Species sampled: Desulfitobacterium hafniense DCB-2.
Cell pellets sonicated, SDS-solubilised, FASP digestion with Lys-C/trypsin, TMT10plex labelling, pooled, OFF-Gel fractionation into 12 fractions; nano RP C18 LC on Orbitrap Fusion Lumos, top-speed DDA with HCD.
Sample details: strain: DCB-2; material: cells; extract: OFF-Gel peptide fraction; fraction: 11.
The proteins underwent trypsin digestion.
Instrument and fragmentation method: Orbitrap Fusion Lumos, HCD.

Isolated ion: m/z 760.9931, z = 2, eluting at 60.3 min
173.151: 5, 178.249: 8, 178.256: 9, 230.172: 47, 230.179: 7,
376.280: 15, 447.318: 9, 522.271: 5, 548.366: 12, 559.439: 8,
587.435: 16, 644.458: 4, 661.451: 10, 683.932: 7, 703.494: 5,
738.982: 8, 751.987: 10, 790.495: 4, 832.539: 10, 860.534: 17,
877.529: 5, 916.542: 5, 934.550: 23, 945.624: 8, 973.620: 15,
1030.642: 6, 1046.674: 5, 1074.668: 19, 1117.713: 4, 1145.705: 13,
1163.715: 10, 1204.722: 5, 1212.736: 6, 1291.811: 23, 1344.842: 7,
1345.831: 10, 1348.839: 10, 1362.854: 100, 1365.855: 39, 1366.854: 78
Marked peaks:
m/z 230.172: cleaved tag
m/z 376.280: y1
m/z 447.318: y2
m/z 548.366: y3
m/z 559.439: a1
m/z 587.435: b1
m/z 644.458: b2
m/z 661.451: y4
m/z 703.494: a3
m/z 751.987: precursor-H2O^2+
m/z 790.495: y5
m/z 832.539: a4
m/z 860.534: b4
m/z 877.529: y6
m/z 916.542: y7-H2O
m/z 934.550: y7
m/z 945.624: a5
m/z 973.620: b5
m/z 1046.674: a6
m/z 1074.668: b6
m/z 1117.713: a7
m/z 1145.705: b7
Top candidate: (+229.16)-K(+229.16)GSELTAK(+229.16)
ID confidence: confident
Chemical formula: C59[13C]12H124N13[15N]3O19
Theoretical neutral mass: 1519.9542 Da
Share of listed intensity explained: 43%
Cleavages seen: 7 of 7
Protein match: Extracellular solute-binding protein family 3 (Dhaf_2296, B8FT93)
Organism: Desulfitobacterium hafniense
Precursor neutral mass: 1519.972 Da
Order not shown by the fragments: none